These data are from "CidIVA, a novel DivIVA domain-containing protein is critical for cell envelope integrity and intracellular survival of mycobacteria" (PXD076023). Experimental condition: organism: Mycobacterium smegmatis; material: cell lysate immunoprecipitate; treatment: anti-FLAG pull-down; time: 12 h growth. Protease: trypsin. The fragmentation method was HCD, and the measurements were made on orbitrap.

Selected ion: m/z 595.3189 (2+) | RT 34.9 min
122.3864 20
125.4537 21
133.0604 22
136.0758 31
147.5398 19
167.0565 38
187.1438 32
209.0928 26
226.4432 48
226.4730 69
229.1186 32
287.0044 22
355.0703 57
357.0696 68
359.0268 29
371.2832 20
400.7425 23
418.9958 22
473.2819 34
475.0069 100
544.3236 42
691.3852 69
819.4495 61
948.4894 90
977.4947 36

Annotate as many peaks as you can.
473.2819 -> y4+, 544.3236 -> y5+, 691.3852 -> y6+, 819.4495 -> y7+, 948.4894 -> y8+

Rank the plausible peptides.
{"AAVEQFANALR": 0.99}

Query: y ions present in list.
y4, y5, y6, y7 and y8.